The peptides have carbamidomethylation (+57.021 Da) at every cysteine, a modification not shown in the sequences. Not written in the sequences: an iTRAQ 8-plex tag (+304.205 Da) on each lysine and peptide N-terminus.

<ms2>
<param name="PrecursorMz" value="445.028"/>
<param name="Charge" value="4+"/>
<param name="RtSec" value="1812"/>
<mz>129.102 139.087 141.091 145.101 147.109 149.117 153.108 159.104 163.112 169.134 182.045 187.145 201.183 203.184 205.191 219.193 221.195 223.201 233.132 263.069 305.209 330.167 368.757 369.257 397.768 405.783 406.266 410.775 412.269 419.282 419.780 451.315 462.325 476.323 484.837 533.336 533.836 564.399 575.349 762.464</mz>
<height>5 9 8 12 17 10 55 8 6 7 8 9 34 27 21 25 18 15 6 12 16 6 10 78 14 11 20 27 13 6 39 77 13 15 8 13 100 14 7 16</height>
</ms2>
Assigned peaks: 451.315 (y1+ +K); 564.399 (y2+ +I); 369.257 (b1++ +K); 419.780 (b2++ +T); 476.323 (b3++ +L); 533.836 (b4++ +D); 762.464 (y4-CH4SO+); 410.775 (b2-H2O++); 263.069 (DM[Oxidation] internal); 305.209 (cleaved tag)
Top candidate: KTLDM[Oxidation]IK [good]; KTLDM[Oxidation]LK [speculative]
Leucine and isoleucine cannot be told apart here.
Modifications: oxidation on M5; Bond coverage: 6 of 6; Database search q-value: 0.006; Residues the ladder does not order: none

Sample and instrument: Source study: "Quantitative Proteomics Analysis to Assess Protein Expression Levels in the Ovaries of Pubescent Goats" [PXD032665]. Sample: Capra hircus. The sample: strain: Anhui white goat; material: ovary; itraq mix: prepubertal and pubertal ovaries. The proteins were cleaved with trypsin. Run on Q Exactive HF.